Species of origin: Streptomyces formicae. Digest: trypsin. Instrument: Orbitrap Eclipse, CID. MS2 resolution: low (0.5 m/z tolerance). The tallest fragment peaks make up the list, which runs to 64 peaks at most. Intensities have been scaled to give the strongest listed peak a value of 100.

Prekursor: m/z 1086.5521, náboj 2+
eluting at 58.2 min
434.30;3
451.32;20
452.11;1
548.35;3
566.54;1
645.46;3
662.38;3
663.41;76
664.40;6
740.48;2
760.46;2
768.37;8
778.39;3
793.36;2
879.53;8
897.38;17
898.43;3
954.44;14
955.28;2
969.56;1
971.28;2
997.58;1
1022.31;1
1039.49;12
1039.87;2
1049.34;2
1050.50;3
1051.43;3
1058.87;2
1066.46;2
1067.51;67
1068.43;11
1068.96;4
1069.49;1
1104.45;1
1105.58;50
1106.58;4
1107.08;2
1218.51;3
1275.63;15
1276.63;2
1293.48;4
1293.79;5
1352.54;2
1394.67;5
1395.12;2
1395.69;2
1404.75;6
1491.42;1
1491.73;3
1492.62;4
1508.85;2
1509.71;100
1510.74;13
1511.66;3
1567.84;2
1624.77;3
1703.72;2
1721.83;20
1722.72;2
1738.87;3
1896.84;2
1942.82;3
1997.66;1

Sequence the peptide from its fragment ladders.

The precursor ion at m/z 1086.5521 carries charge 2+, so its neutral mass is 2171.090 Da.

y series | from C-terminus | start H2O + H+ (19.018):
y1 451.32: +432.30 = K(+304.21)
y3 663.41: +212.09 = maybe D + P, or L/I + V; order not shown
y4 778.39: +114.98 = D
y? 1105.58: +327.19 = a gap that this step does not resolve
y? 1218.51: +112.93 = L/I
y? 1275.63: +57.12 = G
y? 1404.75: +129.12 = E
y? 1567.84: +163.09 = Y
y? 1624.77: +56.93 = G
y? 1738.87: +114.10 = N
How far from the last y ion to MH+? 433.23 = E with the terminal +304.21

From the N-terminus, the b series, with one proton (1.007) as its origin:
b? 768.37: +767.36 = a gap that this step does not resolve
b? 897.38: +129.01 = E
b? 954.44: +57.06 = G
b? 1067.51: +113.07 = L/I
b? 1293.79: +226.28 = maybe E + P, or L/I + L/I; order not shown
b? 1394.67: +100.88 = T
b? 1509.71: +115.04 = D
b? 1721.83: +212.12 = maybe D + P, or L/I + V; order not shown
Last b ion to whole peptide (MH+, less water): 432.26 = K(+304.21)

These singly charged ions give only part of the sequence: [TMTpro]-ENGYEGL[226.28]TD[212.12]K[TMTpro]. L = Leu or Ile.

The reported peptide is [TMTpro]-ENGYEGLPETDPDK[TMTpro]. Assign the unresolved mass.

226.28 = PE (calculated 226.095)
212.12 = PD (calculated 212.080)
Whole peptide: calculated 2171.088 Da, measured 2171.090.

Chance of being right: 99%
Annotation:
y1 451.32
y3-H2O 645.46
y3 663.41
y3 M+1 664.40
b4 768.37
y4 778.39
b5 897.38
b5 M+1 898.43
b6 954.44
b6 M+1 955.28
a7 1039.49
b7-NH3 1050.50
b7 1067.51
b7 M+1 1068.43
y7 1105.58
y7 M+1 1106.58
y8 1218.51
y9 1275.63
b9 1293.79
b10 1394.67
y10 1404.75
b11-H2O 1491.73
b11-NH3 1492.62
b11 1509.71
b11 M+1 1510.74
y11 1567.84
y12 1624.77
b13-H2O 1703.72
b13 1721.83
b13 M+1 1722.72
y13 1738.87